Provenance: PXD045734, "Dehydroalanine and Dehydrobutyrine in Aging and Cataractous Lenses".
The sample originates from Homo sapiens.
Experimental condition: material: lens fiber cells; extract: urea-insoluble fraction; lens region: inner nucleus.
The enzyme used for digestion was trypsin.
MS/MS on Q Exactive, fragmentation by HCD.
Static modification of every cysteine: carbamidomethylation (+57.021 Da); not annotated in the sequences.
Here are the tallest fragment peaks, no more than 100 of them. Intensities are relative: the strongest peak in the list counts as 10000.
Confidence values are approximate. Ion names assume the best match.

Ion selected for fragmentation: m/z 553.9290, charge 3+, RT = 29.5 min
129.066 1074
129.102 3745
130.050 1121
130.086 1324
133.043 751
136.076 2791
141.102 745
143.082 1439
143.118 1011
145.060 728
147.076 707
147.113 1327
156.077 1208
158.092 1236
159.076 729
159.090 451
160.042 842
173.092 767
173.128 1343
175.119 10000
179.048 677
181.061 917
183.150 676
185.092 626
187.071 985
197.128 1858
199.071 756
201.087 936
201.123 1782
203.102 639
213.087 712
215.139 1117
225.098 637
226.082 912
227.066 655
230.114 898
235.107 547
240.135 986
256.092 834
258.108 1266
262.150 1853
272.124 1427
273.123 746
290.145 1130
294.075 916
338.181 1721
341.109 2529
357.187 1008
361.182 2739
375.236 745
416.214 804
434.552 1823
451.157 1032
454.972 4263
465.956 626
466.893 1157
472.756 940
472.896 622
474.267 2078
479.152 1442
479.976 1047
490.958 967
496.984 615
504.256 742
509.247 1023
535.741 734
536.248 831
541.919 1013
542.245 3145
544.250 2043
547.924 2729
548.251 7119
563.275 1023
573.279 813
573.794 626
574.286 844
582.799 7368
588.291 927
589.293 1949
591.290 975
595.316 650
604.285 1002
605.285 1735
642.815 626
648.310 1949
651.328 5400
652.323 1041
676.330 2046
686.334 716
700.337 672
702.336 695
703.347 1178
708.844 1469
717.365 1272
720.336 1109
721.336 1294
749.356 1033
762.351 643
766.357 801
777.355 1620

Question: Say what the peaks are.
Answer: y1 at 175.119; y4 at 588.291; y6²⁺ at 416.214; y7²⁺ at 472.756; y9²⁺ at 582.799; y10²⁺ at 651.328; y10³⁺ at 434.552; y11²⁺ at 708.844; y11³⁺ at 472.896; y12²⁺ at 766.357; y1-NH3 at 158.092; y9-H2O²⁺ at 573.794; y9-NH3²⁺ at 574.286; y10-NH3²⁺ at 642.815; b2-H2O at 226.082; b2-NH3 at 227.066; b3-H2O at 341.109; b4-NH3 at 479.152; precursor-H2O³⁺ at 547.924; precursor-NH3³⁺ at 548.251; Y immonium at 136.076

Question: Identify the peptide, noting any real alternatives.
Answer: QDDHGYISREFHR
Confidence in the match: 0.99